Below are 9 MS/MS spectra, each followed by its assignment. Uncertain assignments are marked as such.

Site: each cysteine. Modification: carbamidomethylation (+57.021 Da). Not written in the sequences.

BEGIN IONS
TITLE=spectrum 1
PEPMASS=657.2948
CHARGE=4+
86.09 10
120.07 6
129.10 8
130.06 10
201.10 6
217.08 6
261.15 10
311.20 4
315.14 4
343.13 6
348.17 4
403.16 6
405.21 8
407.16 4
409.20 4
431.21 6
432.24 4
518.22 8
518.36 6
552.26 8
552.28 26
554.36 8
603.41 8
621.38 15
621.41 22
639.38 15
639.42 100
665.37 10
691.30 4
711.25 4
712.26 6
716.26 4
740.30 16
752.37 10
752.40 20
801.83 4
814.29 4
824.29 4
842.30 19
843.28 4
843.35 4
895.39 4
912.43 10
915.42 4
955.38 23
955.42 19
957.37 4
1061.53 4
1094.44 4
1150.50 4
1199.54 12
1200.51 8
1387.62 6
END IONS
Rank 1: SQDDQHMLPFWTDLCSIFGSNK [good]
Chemical formula: C115H168N30O37S2
Mass error: -4.8 ppm
Bond coverage: 8 of 21
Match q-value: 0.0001
From protein: NACHT, LRR and PYD domains-containing protein 2 (NLRP2, Q9NX02)
Assignments:
m/z 261.15: y2
m/z 405.21: y4
m/z 431.21: internal PFW
m/z 518.22: b9-NH3++
m/z 552.28: y5
m/z 665.37: y6
m/z 752.40: y7
m/z 824.29: b7-H2O
m/z 842.30: b7
m/z 895.39: y8-NH3
m/z 912.43: y8
m/z 955.38: b8

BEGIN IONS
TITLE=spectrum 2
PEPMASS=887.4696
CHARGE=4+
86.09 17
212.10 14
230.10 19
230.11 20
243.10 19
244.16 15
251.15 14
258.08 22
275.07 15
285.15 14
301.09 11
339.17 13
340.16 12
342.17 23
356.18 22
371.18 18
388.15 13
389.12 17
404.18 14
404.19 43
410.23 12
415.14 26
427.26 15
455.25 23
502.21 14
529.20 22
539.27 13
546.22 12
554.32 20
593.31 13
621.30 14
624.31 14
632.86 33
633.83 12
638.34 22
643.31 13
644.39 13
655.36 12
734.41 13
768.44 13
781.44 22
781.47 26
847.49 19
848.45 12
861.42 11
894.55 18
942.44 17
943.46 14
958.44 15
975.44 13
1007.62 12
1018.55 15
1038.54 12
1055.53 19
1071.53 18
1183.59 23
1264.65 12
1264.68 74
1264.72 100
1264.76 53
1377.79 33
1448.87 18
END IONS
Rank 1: AVGNIVTGDDIQTQVILNCSALPCLLHLLSSPK [good]
Chemical formula: C154H260N42O49S2
Mass error: -2.6 ppm
Bond coverage: 14 of 32
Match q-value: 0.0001
Assignments:
m/z 371.18: internal LPC
m/z 455.25: b5
m/z 554.32: b6
m/z 632.86: y11++
m/z 638.34: b7-NH3
m/z 644.39: y6
m/z 768.44: y14++
m/z 781.47: y7
m/z 848.45: y15++
m/z 894.55: y8
m/z 942.44: b10
m/z 1007.62: y9
m/z 1018.55: y18++
m/z 1055.53: b11
m/z 1183.59: b12
m/z 1264.72: y11
m/z 1377.79: y12

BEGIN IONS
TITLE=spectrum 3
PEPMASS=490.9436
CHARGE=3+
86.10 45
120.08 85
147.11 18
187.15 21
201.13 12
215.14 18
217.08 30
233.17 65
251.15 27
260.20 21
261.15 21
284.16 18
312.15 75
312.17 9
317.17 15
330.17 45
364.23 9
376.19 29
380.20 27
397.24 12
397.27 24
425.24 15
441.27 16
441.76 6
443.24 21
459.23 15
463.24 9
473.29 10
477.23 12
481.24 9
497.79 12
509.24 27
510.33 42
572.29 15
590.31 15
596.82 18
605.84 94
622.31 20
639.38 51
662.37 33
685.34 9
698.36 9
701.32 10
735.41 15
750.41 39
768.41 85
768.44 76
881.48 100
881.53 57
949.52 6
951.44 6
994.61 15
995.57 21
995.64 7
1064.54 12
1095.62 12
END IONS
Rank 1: FLDTLLEELHLK [firm]
Chemical formula: C69H111N15O20
Mass error: -2.7 ppm
Bond coverage: 10 of 11
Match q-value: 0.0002
From protein: Putative RNA polymerase II subunit B1 CTD phosphatase RPAP2 (RPAP2, Q8IXW5)
Assignments:
m/z 86.10: L/I immonium
m/z 120.08: F immonium
m/z 147.11: y1
m/z 233.17: a2
m/z 251.15: internal LH
m/z 260.20: y2
m/z 261.15: b2
m/z 376.19: b3
m/z 459.23: b4-H2O
m/z 477.23: b4
m/z 497.79: y8++
m/z 510.33: y4
m/z 590.31: b5
m/z 596.82: y10-H2O++
m/z 605.84: y10++
m/z 639.38: y5
m/z 662.37: y11++
m/z 750.41: y6-H2O
m/z 768.44: y6
m/z 1095.62: y9

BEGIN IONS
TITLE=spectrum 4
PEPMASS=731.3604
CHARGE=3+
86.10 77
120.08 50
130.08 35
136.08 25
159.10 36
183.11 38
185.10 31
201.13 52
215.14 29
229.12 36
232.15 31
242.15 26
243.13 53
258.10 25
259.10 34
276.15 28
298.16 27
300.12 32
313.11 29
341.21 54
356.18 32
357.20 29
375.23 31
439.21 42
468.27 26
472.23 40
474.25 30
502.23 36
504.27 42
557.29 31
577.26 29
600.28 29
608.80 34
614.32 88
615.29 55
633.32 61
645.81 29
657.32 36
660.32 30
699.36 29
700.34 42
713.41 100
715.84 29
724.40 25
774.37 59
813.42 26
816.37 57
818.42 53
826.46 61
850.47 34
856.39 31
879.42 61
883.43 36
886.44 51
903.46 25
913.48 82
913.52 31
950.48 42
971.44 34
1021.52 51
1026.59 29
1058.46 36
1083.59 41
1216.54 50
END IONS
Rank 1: SPSDLWKEDLAAFVEELDK [firm]
Chemical formula: C99H150N22O34
Mass error: -4.2 ppm
Bond coverage: 9 of 18
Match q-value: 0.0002
From protein: DNA topoisomerase 2-beta (TOP2B, Q02880)
Assignments:
m/z 86.10: L/I immonium
m/z 120.08: F immonium
m/z 130.08: y1-NH3
m/z 300.12: internal PSD
m/z 375.23: y3
m/z 472.23: b8++
m/z 502.23: internal SDLW
m/z 504.27: y4
m/z 615.29: y5-H2O
m/z 633.32: y5
m/z 657.32: b12++
m/z 903.46: y15++
m/z 950.48: y8
m/z 1021.52: y9
m/z 1058.46: b9

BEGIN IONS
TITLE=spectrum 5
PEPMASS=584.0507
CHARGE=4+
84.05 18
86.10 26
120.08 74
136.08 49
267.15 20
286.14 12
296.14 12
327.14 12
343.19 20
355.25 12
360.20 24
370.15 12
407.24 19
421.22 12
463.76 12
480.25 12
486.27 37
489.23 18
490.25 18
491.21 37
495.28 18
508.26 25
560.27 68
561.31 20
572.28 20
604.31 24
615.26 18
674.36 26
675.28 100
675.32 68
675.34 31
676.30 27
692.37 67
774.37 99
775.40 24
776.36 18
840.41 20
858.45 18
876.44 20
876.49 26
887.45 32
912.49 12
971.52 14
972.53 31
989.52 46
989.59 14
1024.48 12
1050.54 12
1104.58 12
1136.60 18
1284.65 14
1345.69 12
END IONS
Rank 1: QLHELAPSIFFYLVDAEQGR [firm]
Chemical formula: C108H161N27O31
Mass error: -4.9 ppm
Bond coverage: 10 of 19
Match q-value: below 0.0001
From protein: ER membrane protein complex subunit 1 (EMC1, Q8N766)
Assignments:
m/z 120.08: F immonium
m/z 136.08: Y immonium
m/z 360.20: y3
m/z 486.27: b9-H2O++
m/z 495.28: b9++
m/z 508.26: b4
m/z 560.27: y5
m/z 604.31: b5-NH3
m/z 674.36: b6-H2O
m/z 675.32: y6
m/z 675.34: b6-NH3
m/z 692.37: b6
m/z 774.37: y7
m/z 858.45: b8-H2O
m/z 887.45: y8
m/z 971.52: b9-H2O
m/z 1050.54: y9
m/z 1136.60: b10

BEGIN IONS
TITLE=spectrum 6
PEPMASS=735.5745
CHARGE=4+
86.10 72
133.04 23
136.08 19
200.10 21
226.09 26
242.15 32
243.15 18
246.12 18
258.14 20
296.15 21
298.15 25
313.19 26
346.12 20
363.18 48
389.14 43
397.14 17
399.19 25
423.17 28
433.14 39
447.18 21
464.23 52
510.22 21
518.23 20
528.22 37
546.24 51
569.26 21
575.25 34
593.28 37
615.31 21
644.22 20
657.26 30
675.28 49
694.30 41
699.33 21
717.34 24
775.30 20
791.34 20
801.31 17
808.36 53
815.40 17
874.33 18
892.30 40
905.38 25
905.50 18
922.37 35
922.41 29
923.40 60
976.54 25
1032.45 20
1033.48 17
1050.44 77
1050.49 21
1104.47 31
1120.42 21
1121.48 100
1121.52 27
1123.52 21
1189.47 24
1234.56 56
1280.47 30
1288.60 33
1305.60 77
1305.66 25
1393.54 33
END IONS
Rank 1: TEDSLEGCLDCLLQALAQNNTETSEK [good]
Chemical formula: C118H195N33O50S2
Mass error: -16.4 ppm
Bond coverage: 12 of 25
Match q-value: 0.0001
From protein: Rap1 GTPase-GDP dissociation stimulator 1 (RAP1GDS1, P52306)
Assignments:
m/z 86.10: L/I immonium
m/z 313.19: internal LQA
m/z 346.12: b3
m/z 464.23: y4
m/z 528.22: b5-H2O
m/z 546.24: b5
m/z 593.28: y5
m/z 657.26: b6-H2O
m/z 675.28: b6
m/z 717.34: y13++
m/z 791.34: y7-NH3
m/z 808.36: y7
m/z 874.33: b8-H2O
m/z 905.38: y8-NH3
m/z 922.41: y8
m/z 1032.45: y9-H2O
m/z 1050.49: y9
m/z 1104.47: y10-NH3
m/z 1121.52: y10
m/z 1280.47: b11
m/z 1288.60: y12-NH3
m/z 1393.54: b12

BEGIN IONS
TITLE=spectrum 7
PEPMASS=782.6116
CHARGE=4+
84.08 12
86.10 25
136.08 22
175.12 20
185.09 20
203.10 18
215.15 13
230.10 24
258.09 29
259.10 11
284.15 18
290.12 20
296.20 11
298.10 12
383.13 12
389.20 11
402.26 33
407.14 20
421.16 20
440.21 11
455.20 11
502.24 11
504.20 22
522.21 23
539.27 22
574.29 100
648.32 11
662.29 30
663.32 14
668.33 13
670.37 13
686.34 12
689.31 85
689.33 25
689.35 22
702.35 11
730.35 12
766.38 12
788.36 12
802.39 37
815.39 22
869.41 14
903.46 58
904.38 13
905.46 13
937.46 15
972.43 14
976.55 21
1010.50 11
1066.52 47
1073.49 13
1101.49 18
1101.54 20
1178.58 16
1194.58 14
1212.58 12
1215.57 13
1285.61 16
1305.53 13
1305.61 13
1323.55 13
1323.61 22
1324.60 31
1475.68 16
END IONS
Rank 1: TTVSMALEEYLVCHGIPCYTLDGDNIR [good]
Chemical formula: C134H211N35O45S3
Mass error: -9.2 ppm
Bond coverage: 8 of 26
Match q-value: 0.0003
From protein: Bifunctional 3'-phosphoadenosine 5'-phosphosulfate synthase 1 (PAPSS1, O43252)
Assignments:
m/z 86.10: L/I immonium
m/z 185.09: b2-H2O
m/z 203.10: b2
m/z 290.12: internal SMA
m/z 389.20: b4
m/z 421.16: internal PCY
m/z 502.24: b5-H2O
m/z 574.29: y5
m/z 668.33: y17+++
m/z 686.34: b7-H2O
m/z 689.31: y6
m/z 815.39: b8-H2O
m/z 903.46: y8
m/z 1066.52: y9
m/z 1305.61: y11-H2O
m/z 1323.61: y11
m/z 1475.68: y13-H2O

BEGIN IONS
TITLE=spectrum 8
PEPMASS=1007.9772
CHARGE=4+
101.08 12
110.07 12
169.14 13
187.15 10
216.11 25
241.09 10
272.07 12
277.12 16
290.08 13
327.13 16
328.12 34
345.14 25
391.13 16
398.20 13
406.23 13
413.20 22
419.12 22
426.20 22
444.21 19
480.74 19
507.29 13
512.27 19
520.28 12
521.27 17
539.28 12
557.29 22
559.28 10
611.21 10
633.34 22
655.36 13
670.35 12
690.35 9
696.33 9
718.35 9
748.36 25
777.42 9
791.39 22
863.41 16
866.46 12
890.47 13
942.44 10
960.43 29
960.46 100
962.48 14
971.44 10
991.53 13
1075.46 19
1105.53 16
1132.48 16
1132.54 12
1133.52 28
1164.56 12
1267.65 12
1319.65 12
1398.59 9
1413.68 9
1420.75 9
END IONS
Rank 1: ESQVLLTLTNPVENLTHVTLFECEEGDPDDINSTAK [tentative]
Assignments:
m/z 110.07: H immonium
m/z 327.13: b3-H2O
m/z 328.12: b3-NH3
m/z 345.14: b3
m/z 406.23: y4
m/z 426.20: b4-H2O
m/z 444.21: b4
m/z 480.74: y9++
m/z 520.28: y5
m/z 539.28: b5-H2O
m/z 557.29: b5
m/z 863.41: y8
m/z 942.44: y9-H2O
m/z 960.46: y9
m/z 1132.54: y11

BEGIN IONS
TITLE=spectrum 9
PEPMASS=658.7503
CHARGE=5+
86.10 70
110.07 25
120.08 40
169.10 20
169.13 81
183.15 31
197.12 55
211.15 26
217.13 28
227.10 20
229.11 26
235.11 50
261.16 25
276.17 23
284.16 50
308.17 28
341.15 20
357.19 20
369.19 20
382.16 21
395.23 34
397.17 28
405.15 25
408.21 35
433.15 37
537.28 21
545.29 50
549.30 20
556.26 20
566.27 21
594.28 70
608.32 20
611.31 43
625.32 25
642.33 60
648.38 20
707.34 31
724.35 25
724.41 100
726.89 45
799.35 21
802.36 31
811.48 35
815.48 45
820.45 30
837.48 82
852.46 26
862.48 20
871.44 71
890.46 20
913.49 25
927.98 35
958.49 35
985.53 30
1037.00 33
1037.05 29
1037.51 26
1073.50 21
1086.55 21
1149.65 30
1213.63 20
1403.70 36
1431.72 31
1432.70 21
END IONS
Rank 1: GPVTNAAILLAPVSMLSSDFRPSLPLPHFNK [good]
Chemical formula: C151H241N39O41S
Mass error: -16.4 ppm
Bond coverage: 11 of 30
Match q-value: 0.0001
From protein: WD repeat-containing protein 18 (WDR18, Q9BV38)
Assignments:
m/z 86.10: L/I immonium
m/z 110.07: H immonium
m/z 120.08: F immonium
m/z 261.16: y2
m/z 284.16: internal PVS
m/z 395.23: internal PSLP
m/z 545.29: y4
m/z 594.28: b7-NH3
m/z 611.31: b7
m/z 625.32: y5-NH3
m/z 642.33: y5
m/z 724.41: b8
m/z 820.45: b9-NH3
m/z 837.48: b9
m/z 852.46: y7
m/z 927.98: y16++
m/z 1037.05: y18++
m/z 1086.55: y19++
m/z 1149.65: y10

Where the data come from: Sample species: Homo sapiens. One-shot shotgun proteome profiling of a human induced pluripotent stem cell line without prefractionation, using a long monolithic silica C18 capillary column and a long gradient. Measurements were made in triplicate to build a customised protein database. Proteins were cut into peptides with trypsin. The peptides were measured on TripleTOF 5600.